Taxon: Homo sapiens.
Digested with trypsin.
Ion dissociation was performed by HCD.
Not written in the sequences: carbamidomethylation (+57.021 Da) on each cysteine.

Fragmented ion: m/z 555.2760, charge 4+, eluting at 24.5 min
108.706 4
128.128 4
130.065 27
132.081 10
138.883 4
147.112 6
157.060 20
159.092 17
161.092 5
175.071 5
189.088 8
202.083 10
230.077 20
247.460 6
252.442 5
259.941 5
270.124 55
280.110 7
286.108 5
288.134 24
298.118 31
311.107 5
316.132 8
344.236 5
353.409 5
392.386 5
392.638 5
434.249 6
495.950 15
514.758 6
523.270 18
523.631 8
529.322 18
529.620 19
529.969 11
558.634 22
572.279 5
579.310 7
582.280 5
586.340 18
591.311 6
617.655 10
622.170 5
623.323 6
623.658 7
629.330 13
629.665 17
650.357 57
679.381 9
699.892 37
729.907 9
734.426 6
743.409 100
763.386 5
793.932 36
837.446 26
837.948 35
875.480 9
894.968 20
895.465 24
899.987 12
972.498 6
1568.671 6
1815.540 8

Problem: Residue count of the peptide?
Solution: Length: 19 residues.

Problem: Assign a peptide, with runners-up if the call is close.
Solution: EWNDSTSVQNPTRLREASK
Confidence: confident
Runners-up: n/a

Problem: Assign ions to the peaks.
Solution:
y_1	147.11
immonium W	159.09
internal-ST-CO	161.09
internal-ST	189.09
internal-ND-CO	202.08
internal-ND	230.08
a_2	288.13
b_2-H2O	298.12
b_2	316.13
y_14 3+	529.62
y_15 3+	558.63
y_11 2+	650.36
y_12 2+	699.89
y_13 2+	743.41
y_14 2+	793.93
y_15 2+	837.45
y_15 2+ M+1	837.95
y_16 2+	894.97
y_16 2+ M+1	895.47